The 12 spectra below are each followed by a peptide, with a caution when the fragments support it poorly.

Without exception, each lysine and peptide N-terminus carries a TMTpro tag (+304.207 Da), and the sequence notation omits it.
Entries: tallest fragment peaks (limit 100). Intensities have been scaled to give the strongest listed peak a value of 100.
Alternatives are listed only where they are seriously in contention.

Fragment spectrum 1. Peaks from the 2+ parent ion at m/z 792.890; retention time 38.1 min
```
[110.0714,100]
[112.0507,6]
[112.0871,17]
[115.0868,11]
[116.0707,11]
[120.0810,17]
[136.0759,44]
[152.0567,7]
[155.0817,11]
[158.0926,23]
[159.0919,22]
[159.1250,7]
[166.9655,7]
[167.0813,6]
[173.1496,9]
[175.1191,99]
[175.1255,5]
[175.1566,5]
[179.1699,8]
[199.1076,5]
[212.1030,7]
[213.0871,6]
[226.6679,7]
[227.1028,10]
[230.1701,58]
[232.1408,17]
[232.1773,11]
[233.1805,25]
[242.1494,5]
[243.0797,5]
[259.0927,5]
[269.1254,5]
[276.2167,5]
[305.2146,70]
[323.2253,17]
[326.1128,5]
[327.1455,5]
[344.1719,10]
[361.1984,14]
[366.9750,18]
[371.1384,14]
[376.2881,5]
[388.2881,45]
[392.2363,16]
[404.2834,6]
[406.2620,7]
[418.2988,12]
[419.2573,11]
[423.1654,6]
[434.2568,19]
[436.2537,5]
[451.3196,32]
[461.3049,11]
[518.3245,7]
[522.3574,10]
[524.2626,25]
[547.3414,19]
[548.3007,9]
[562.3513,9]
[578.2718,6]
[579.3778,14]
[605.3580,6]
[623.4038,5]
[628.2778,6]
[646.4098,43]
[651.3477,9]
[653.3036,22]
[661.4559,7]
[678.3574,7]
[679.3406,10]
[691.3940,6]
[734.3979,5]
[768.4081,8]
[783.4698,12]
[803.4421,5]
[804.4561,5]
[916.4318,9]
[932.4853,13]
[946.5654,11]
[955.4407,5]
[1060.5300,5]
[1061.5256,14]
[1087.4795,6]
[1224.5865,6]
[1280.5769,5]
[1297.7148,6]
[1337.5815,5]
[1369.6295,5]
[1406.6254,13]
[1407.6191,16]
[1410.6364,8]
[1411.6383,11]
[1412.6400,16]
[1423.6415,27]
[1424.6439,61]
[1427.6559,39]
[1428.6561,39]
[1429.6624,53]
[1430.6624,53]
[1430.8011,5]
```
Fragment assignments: 175.1191 y1 +R, 326.1128 y2 +C(triox), 423.1654 y3 +P, 419.2573 b1 +N, 804.4561 b5, 158.0926 y1-NH3, 112.0871 immonium R-NH3, 120.0810 immonium F, 305.2146 whole tag
Assignment: NLSGQPNFPC(triox)R
ID confidence: 40%
Alternative assignments: something else 60%

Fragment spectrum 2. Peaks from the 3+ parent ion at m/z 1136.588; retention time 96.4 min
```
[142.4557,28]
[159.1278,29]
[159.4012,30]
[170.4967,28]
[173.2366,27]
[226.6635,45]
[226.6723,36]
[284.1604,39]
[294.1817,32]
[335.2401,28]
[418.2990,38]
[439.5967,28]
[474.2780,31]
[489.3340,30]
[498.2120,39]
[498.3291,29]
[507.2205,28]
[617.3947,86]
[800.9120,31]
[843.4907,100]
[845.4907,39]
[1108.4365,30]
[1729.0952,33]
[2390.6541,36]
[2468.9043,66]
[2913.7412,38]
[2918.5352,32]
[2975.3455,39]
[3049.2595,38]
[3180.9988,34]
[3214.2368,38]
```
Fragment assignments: 498.2120 y4, 418.2990 b1 +I, 489.3340 b2 +A, 617.3947 b4 +GA, 843.4907 b6 +PE
Assignment: IAGAPEPLTVTAPSLTIAENMADLIDGYCR at M+1
ID confidence: 55%
Alternative assignments: IAGAPEPLTVTAPSLTIAEN(deam)MADLIDGYCR 5%; something else 40%

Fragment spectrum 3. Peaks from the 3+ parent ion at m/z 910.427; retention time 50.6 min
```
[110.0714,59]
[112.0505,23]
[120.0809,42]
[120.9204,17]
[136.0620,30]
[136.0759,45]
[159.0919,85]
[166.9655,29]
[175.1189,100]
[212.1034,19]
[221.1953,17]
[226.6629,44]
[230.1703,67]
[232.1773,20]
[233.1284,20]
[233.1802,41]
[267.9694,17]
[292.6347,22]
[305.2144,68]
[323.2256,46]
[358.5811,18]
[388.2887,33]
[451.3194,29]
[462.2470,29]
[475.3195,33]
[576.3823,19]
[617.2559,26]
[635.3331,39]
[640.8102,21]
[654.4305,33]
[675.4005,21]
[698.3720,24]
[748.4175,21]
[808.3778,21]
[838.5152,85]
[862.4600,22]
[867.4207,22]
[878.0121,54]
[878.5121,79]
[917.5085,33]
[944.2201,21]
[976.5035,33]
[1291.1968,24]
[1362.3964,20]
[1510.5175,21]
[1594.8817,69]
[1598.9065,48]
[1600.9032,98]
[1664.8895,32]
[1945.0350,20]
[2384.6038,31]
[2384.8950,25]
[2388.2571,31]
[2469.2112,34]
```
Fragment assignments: 175.1189 y1 +R, 462.2470 y3 +TW, 698.3720 y5 +HV, 635.3331 b4, 748.4175 b5 +L, 862.4600 b7 +GG, 976.5035 b8 +N, 110.0714 immonium H, 136.0759 immonium Y, 159.0919 immonium W, 305.2144 whole tag
Assignment: SEGGLGGNWYAMDNSGEHVTWR at M+2
ID confidence: 85%
Alternative assignments: something else 15%
Mods: only the fixed ones; Intensity explained: 26%; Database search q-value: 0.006; From protein: Cation-independent mannose-6-phosphate receptor (IGF2R, P11717)

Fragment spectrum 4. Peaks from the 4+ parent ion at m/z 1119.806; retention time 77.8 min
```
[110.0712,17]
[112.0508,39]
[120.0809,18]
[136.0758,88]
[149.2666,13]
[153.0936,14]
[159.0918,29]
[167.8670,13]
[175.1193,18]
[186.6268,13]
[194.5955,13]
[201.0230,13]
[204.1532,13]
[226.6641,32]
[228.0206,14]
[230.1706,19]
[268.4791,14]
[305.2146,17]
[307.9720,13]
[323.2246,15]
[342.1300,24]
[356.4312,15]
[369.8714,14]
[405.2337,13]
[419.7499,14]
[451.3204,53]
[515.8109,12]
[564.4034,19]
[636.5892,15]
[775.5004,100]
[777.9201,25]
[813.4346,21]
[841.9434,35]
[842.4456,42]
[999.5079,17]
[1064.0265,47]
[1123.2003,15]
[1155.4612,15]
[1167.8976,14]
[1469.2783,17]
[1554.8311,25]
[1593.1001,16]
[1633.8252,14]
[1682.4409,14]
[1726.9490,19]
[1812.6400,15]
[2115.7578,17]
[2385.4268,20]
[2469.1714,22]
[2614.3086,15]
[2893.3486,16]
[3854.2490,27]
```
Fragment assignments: 451.3204 y1 +K, 564.4034 y2 +L, 775.5004 y4 +PN, 1554.8311 b9, 777.9201 b9++, 813.4346 b10++ +A, 841.9434 b11++ +G, 999.5079 b13++ +WE, 1064.0265 b14++ +E, 342.1300 internal PED, 120.0809 immonium F, 136.0758 immonium Y, 159.0918 immonium W, 305.2146 whole tag, 842.4456 b11++ iso1
Assignment: KVQTDDGSDAGWEEYFDYIFPEDAANQPNLK at M+1
ID confidence: 75%
Alternative assignments: KVQTDDGSDAGWEEYFDYIFPEDAAN(deam)QPNLK 10%; something else 15%
From protein: Crooked neck-like protein 1 (CRNKL1, Q9BZJ0)

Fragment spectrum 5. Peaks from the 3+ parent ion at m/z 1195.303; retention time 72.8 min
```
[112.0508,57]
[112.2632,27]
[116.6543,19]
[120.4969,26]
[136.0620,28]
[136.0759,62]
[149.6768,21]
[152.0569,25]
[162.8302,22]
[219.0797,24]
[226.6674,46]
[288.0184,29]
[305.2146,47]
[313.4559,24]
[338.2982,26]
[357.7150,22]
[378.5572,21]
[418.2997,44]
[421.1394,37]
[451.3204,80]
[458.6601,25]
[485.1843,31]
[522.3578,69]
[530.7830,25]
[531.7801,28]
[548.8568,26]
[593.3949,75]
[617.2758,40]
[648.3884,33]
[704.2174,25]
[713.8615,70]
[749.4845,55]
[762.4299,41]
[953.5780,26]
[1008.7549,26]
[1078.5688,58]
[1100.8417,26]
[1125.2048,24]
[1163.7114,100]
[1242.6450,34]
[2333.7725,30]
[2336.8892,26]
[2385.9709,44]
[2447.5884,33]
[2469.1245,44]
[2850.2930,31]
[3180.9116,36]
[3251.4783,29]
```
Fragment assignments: 451.3204 y1 +K, 522.3578 y2 +A, 593.3949 y3 +A, 749.4845 y5 +GV, 953.5780 y7 +GF, 1163.7114 y9 +PL, 418.2997 b1 +I, 648.3884 b3 +TE, 762.4299 b4 +N, 1078.5688 b7 +TSQ, 421.1394 internal SM(ox)AD, 136.0759 immonium Y, 305.2146 whole tag
Assignment: ITENTSQYQGVVVYSM(ox)ADIPLGFGVAAK at M+1
ID confidence: 90%
Mods: oxidation on M16; Intensity explained: 40%; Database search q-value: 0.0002; From protein: 60S ribosome subunit biogenesis protein NIP7 homolog (NIP7, Q9Y221)

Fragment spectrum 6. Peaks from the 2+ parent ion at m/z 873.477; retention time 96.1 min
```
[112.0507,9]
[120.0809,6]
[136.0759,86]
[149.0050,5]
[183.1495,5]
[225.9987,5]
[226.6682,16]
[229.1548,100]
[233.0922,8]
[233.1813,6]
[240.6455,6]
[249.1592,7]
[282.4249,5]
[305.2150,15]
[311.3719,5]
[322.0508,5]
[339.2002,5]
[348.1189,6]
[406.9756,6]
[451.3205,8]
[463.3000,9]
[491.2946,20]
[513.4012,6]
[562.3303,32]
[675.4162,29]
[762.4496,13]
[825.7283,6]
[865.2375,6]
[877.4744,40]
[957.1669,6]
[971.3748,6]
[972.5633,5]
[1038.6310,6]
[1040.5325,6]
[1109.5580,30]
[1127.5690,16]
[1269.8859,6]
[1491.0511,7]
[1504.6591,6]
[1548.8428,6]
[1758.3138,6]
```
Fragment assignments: 229.1548 y2 +PL, 491.2946 b1 +W, 562.3303 b2 +A, 675.4162 b3 +L, 762.4496 b4 +S, 877.4744 b5 +D, 1040.5325 b6 +Y, 1127.5690 b7 +S, 1109.5580 b7-H2O, 463.3000 a1, 136.0759 immonium Y, 305.2150 whole tag
Assignment: WALSDYSLYLPL at M+1
ID confidence: 99%
Mods: only the fixed ones; Intensity explained: 68%; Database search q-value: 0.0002; From protein: TAF6-like RNA polymerase II p300/CBP-associated factor-associated factor 65 kDa subunit 6L (TAF6L, Q9Y6J9)

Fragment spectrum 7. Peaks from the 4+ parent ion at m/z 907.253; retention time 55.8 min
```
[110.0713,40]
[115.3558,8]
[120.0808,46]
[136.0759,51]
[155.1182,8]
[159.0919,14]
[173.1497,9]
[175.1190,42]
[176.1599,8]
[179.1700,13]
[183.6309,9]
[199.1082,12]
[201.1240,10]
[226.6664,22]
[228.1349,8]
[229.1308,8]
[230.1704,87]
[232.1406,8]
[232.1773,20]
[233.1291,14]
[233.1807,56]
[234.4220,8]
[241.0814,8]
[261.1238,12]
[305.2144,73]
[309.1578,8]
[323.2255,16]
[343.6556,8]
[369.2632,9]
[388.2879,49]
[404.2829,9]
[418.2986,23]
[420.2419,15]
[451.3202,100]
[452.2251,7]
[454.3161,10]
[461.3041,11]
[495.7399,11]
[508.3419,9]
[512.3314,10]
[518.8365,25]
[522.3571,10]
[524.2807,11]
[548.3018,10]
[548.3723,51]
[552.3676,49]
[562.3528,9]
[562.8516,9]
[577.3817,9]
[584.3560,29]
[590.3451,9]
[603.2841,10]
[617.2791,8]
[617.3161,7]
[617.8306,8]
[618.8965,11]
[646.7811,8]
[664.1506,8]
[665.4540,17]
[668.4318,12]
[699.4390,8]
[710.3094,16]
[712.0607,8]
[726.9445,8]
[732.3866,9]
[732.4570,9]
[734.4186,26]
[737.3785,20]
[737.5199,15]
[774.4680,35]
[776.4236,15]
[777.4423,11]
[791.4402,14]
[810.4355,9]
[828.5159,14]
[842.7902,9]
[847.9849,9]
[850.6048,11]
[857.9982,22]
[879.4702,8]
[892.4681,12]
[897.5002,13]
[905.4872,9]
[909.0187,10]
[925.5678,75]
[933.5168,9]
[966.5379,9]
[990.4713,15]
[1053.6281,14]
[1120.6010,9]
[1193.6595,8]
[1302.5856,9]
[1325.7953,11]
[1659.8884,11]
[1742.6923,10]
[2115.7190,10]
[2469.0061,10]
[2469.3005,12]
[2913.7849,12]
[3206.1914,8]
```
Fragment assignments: 451.3202 y1 +K, 552.3676 y2 +T, 665.4540 y3 +I, 828.5159 y4 +Y, 925.5678 y5 +P, 1053.6281 y6 +Q, 909.0187 y10++, 966.5379 y11++ +N(deam), 737.5199 b1 +K, 369.2632 b1++, 850.6048 b2 +L, 454.3161 b3++ +G, 518.8365 b4++ +E, 584.3560 b5++ +M, 734.4186 b7++ +WN, 791.4402 b8++ +N, 847.9849 b9++ +L, 905.4872 b10++ +N(deam), 777.4423 internal SEKQ, 136.0759 immonium Y, 159.0919 immonium W, 305.2144 whole tag
Assignment: KLGEMWNNLN(deam)DSEKQPYITK
ID confidence: 95%
Mods: deamidation on N10; Intensity explained: 34%; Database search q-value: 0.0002; From protein: High mobility group protein B3 (HMGB3, O15347)

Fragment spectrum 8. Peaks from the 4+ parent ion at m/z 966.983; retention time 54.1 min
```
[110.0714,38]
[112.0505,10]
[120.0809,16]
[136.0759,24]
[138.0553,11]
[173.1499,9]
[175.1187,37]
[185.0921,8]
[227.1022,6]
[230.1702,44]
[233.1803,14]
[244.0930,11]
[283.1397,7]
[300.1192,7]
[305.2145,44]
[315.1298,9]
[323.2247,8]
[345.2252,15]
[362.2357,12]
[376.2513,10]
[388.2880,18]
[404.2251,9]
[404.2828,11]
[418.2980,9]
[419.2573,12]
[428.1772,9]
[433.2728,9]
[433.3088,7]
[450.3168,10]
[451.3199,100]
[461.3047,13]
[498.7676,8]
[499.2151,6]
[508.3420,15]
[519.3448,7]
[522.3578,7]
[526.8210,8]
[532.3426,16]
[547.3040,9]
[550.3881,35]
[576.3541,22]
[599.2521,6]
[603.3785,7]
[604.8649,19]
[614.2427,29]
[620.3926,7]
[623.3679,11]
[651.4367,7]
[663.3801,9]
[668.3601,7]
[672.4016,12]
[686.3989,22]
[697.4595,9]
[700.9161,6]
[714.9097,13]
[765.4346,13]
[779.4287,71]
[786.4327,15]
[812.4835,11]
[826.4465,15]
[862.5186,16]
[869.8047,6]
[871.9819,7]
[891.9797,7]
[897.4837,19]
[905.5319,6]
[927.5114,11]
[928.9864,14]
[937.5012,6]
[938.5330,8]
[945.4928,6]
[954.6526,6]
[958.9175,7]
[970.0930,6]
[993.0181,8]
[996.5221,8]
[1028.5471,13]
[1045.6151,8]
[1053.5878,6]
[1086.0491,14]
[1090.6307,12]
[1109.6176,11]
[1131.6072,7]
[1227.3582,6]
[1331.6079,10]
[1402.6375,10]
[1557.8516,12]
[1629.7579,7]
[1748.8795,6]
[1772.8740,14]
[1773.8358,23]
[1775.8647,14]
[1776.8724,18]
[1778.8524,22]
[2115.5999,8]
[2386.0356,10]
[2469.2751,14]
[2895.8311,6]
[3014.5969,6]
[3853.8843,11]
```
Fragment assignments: 451.3199 y1 +K, 550.3881 y2 +V, 697.4595 y3 +F, 812.4835 y4 +D, 927.5114 y5 +D, 526.8210 b5++, 576.3541 b6++ +V, 604.8649 b7++ +G, 686.3989 b8++ +Y, 714.9097 b9++ +G, 1557.8516 b10 +E, 779.4287 b10++, 928.9864 b13++ +PSD, 993.0181 b14++ +Q, 1086.0491 b16++ +AD, 433.3088 y1-H2O, 300.1192 internal PSD, 315.1298 internal DQA, 428.1772 internal PSDQ, 499.2151 internal PSDQA, 614.2427 internal PSDQAD, 120.0809 immonium F, 136.0759 immonium Y, 305.2145 whole tag
Assignment: SKGGNVGYGEPSDQADVVM(ox)SMTTDDFVK at M+2
ID confidence: 50%
Alternative assignments: SKGGNVGYGEPSDQADVVMSM(ox)TTDDFVK at M+2 50%
From protein: Hydroxysteroid dehydrogenase-like protein 2 (HSDL2, Q6YN16)

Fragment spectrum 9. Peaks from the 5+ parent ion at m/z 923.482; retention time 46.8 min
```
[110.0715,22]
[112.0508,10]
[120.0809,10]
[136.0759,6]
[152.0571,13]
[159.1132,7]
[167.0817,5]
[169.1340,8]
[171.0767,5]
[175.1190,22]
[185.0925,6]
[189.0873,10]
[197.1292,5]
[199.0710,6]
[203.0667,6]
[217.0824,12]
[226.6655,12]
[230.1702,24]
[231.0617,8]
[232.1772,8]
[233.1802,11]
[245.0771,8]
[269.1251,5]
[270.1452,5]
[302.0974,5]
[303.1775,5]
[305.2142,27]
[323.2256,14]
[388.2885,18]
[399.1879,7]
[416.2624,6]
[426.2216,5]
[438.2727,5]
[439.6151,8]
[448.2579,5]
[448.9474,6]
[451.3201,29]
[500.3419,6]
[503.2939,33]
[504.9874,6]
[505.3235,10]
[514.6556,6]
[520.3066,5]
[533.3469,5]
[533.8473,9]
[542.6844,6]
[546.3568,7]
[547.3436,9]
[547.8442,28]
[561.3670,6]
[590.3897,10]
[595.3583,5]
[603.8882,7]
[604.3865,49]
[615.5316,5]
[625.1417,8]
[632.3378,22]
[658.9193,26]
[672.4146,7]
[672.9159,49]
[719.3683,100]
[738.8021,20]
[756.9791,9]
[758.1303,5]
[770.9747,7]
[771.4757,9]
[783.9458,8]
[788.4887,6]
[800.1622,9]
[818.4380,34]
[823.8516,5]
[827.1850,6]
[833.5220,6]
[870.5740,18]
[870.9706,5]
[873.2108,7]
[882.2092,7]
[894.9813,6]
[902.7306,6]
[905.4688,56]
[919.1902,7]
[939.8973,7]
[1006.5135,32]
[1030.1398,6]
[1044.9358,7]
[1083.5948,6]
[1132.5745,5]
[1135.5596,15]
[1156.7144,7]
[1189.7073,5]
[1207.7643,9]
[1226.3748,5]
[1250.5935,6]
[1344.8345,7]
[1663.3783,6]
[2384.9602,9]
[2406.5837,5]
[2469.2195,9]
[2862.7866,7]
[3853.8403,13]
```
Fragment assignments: 175.1190 y1 +R, 303.1775 y2 +Q, 416.2624 y3 +L, 503.2939 y4 +S, 632.3378 y5 +E, 719.3683 y6 +S, 818.4380 y7 +V, 905.4688 y8 +S, 1006.5135 y9 +T, 1135.5596 y10 +E, 1250.5935 y11 +D, 547.8442 b4++, 1207.7643 b5 +L, 604.3865 b5++, 1344.8345 b6 +H, 672.9159 b6++, 448.9474 b6+++, 770.9747 b8++ +PV, 738.8021 b11+++ +LQK, 800.1622 b13+++ +PS, 882.2092 b15+++ +VF, 1044.9358 b20+++, 167.0817 internal PS-H2O, 169.1340 internal PV-CO, 171.0767 internal TS-H2O, 185.0925 internal PS, 189.0873 internal TS, 197.1292 internal PV, 199.0710 internal SE-H2O, 203.0667 internal DS, 217.0824 internal SE, 231.0617 internal DD, 245.0771 internal DE, 438.2727 internal PVLQ, 561.3670 internal QK, 870.5740 internal PVLQK, 110.0715 immonium H, 120.0809 immonium F, 305.2142 whole tag, 771.4757 b8++ iso1
Assignment: KTQQLHPVLQKPSVFGNDSDDDDETSVSESLQR at M+1
ID confidence: 45%
Alternative assignments: KTQQLHPVLQ(deam)KPSVFGNDSDDDDETSVSESLQR 20%; KTQQLHPVLQKPSVFGN(deam)DSDDDDETSVSESLQR 20%
From protein: Nuclear speckle splicing regulatory protein 1 (NSRP1, Q9H0G5)

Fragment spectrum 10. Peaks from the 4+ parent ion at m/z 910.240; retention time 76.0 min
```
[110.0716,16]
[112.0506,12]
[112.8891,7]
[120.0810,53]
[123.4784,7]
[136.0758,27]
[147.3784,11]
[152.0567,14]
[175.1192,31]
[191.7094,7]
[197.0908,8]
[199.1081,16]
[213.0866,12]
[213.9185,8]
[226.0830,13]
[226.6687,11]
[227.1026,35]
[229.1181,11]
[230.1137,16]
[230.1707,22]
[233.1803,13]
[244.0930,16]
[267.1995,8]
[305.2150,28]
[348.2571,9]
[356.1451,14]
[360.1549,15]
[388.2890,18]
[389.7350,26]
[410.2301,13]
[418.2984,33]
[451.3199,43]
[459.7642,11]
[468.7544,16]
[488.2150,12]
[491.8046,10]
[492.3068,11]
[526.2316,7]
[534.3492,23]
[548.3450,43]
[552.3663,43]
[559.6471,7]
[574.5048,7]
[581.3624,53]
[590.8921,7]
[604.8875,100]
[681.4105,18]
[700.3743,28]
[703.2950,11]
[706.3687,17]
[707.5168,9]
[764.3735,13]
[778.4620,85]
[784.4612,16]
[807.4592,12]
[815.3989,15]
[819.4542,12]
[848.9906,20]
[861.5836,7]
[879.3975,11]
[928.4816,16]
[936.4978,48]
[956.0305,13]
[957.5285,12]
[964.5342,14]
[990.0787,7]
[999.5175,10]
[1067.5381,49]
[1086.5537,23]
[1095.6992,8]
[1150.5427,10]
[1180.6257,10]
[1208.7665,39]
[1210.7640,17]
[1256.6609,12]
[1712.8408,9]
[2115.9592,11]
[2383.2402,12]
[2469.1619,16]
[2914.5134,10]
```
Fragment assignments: 451.3199 y1 +K, 552.3663 y2 +T, 681.4105 y3 +E, 778.4620 y4 +P, 389.7350 y4++, 491.8046 b3++ +MKN, 548.3450 b4++ +L, 1208.7665 b5 +I, 604.8875 b5++, 784.4612 b8++ +PFD, 964.5342 b11++ +QMT, 360.1549 internal PFD, 488.2150 internal PFDQ, 120.0810 immonium F, 305.2150 whole tag, 492.3068 b3++ iso1
Assignment: MKNLIPFDQMTIEDLNEAFPETK at M+1
ID confidence: 80%
Alternative assignments: MKNLIPFDQMTIEDLN(deam)EAFPETK 5%
From protein: ATP synthase peripheral stalk subunit d, mitochondrial (ATP5PD, O75947)

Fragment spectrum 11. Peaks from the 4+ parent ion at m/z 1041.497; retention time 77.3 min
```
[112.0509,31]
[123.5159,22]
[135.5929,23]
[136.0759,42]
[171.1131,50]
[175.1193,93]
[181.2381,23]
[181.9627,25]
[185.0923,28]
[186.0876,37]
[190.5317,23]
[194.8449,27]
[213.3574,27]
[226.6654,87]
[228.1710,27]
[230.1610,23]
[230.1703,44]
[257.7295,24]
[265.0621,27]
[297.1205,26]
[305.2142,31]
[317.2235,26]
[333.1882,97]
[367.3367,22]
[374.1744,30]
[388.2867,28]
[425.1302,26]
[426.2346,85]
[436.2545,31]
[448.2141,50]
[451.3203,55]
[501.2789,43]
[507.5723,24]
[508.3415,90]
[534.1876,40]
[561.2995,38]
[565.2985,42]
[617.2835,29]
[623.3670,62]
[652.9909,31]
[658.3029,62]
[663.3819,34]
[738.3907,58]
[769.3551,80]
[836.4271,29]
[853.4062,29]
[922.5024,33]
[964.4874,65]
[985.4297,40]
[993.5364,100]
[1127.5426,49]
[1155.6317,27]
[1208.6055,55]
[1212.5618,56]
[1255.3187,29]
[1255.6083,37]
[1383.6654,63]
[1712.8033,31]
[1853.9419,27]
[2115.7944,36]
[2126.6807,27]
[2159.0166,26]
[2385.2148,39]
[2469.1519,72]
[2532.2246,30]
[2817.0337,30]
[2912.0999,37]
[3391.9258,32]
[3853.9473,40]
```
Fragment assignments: 175.1193 y1 +R, 333.1882 y3 +AS, 448.2141 y4 +D, 561.2995 y5 +L, 836.4271 y7 +QF, 964.4874 y8 +Q, 1127.5426 y9 +Y, 1255.6083 y10 +Q, 1383.6654 y11 +Q, 436.2545 b1 +M, 565.2985 b2 +E, 769.3551 b4 +GM(ox), 985.4297 b6 +TN(deam), 1212.5618 b9 +GVA, 136.0759 immonium Y, 305.2142 whole tag
Assignment: MEGM(ox)TN(deam)GVAVGQQPSTGLSDISAQVQQYQQFLDASR
ID confidence: 90%
Mods: oxidation on M4 and deamidation on N6; Intensity explained: 29%; From protein: MHC class II regulatory factor RFX1 (RFX1, P22670)

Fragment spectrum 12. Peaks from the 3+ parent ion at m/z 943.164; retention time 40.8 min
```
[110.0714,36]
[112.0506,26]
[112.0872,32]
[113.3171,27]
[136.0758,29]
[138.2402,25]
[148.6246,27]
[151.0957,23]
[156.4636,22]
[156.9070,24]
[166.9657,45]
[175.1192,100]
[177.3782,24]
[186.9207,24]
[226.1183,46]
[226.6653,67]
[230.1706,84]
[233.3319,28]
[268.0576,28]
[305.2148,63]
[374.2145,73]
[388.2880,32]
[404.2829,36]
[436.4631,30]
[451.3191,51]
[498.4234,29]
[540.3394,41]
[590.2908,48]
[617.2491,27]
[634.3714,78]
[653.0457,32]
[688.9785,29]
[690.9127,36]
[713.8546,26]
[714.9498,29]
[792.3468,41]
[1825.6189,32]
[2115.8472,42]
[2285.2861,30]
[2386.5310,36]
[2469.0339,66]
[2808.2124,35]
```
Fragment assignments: 175.1192 y1 +R, 374.2145 y3 +AQ, 590.2908 y5 +TD, 792.3468 y7 +SD, 404.2829 b1 +V, 540.3394 b5++, 634.3714 b7++ +GM, 690.9127 b8++ +I, 112.0872 immonium R-NH3, 305.2148 whole tag
Assignment: VKGADGMILGGPQSDSDTDAQR at M+1
ID confidence: 90%
Mods: only the fixed ones; Intensity explained: 33%; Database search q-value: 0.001; From protein: ATPase family gene 2 protein homolog A (AFG2A, Q8NB90)

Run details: This one is from Homo sapiens. Conditions of this sample: strain: LNCaP; material: nuclear lysate. Peptides were produced with trypsin as the protease. Acquisition details: instrument Orbitrap Exploris 480, fragmentation HCD.